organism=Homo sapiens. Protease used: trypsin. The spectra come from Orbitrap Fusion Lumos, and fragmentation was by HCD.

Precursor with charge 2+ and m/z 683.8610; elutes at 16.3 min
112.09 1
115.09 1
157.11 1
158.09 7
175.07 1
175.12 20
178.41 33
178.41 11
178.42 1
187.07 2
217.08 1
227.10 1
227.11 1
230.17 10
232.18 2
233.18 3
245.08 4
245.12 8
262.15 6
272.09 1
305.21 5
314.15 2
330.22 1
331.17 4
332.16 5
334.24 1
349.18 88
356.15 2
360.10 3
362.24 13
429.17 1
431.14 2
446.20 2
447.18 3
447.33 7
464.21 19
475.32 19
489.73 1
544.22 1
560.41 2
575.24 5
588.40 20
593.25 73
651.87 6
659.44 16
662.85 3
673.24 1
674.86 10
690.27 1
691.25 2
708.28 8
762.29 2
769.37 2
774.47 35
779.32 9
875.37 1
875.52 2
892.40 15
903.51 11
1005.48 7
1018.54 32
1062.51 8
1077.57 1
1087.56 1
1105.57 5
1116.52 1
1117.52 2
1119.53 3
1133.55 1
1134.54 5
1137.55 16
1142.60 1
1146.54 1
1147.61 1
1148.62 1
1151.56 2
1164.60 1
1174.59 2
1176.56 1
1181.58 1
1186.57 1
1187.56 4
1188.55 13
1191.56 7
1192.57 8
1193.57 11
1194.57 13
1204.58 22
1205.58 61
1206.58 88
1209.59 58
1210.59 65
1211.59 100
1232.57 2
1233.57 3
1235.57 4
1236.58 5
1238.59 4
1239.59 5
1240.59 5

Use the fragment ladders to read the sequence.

For the precursor at m/z 683.8610 in charge state 2+, the neutral mass is 1365.707 Da.

y series | from C-terminus | start H2O + H+ (19.018):
y1 175.12: +156.10 = R
y2 262.15: +87.03 = S
y3 349.18: +87.03 = S
y4 464.21: +115.03 = D
y5 593.25: +129.04 = E
y6 708.28: +115.03 = D
y7 779.32: +71.04 = A
y8 892.40: +113.08 = L/I
y9 1005.48: +113.08 = L/I
Spacing between the final y ion and MH+: 361.23 = G with the terminal +304.21

The b series goes from the N-terminus, and its starting value is a proton (1.007):
b1 362.24: +361.23 = G with the terminal +304.21
b2 475.32: +113.08 = L/I
b3 588.40: +113.08 = L/I
b4 659.44: +71.04 = A
b5 774.47: +115.03 = D
b6 903.51: +129.04 = E
b7 1018.54: +115.03 = D
b8 1105.57: +87.03 = S
MH+ - H2O - last b ion: 243.13 = a gap consistent with R + S

Spectrum assigned to (+304.21)-GILADEDSSR (calc. 1365.706 Da). Caveat: nothing in these steps tells L from I.

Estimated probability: 99%
Peaks accounted for: 112.09 = Imm-R-NH3 | 157.11 = y1-H2O | 158.09 = y1-NH3 | 175.07 = int. SS | 175.12 = y1 | 187.07 = int. AD | 217.08 = int. DE-CO | 245.08 = int. DE | 245.12 = y2-NH3 | 262.15 = y2 | 305.21 = tag ion | 331.17 = y3-H2O | 332.16 = y3-NH3 | 334.24 = a1 | 349.18 = y3 | 360.10 = int. DED | 362.24 = b1 | 431.14 = int. ADED | 446.20 = y4-H2O | 447.18 = y4-NH3 | 447.33 = a2 | 464.21 = y4 | 475.32 = b2 | 560.41 = a3 | 575.24 = y5-H2O | 588.40 = b3 | 593.25 = y5 | 659.44 = b4 | 674.86 = p-H2O++ | 690.27 = y6-H2O | 691.25 = y6-NH3 | 708.28 = y6 | 762.29 = y7-NH3 | 774.47 = b5 | 779.32 = y7 | 875.37 = y8-NH3 | 875.52 = a6 | 892.40 = y8 | 903.51 = b6 | 1005.48 = y9 | 1018.54 = b7 | 1077.57 = a8 | 1087.56 = b8-H2O | 1105.57 = b8 | 1174.59 = b9-H2O